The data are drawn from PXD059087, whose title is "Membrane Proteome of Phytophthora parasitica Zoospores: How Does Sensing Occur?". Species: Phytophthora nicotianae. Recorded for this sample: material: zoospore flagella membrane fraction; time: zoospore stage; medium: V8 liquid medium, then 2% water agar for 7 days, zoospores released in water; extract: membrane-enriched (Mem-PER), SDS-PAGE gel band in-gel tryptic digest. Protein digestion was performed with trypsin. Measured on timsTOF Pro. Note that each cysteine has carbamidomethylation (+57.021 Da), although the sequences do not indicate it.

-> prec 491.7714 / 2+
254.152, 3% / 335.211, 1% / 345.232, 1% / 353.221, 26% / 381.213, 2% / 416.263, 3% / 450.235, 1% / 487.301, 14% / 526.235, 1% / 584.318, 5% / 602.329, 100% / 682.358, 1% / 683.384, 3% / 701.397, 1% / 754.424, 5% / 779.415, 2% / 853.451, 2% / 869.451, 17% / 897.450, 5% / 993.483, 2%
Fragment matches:
mz,ion
254.15,a_3
353.22,a_4
381.21,b_4
416.26,y_4
487.30,y_5
584.32,y_6-H2O
602.33,y_6
683.38,y_7-H2O
701.40,y_7
754.42,y_8-H2O
869.45,y_9
Putative IDs:
  ID[-18.0106]AVDAAAVR (prob. 55%)
  IDAVD[-18.0106]AAAVR (prob. 5%)
The fragments leave the site open.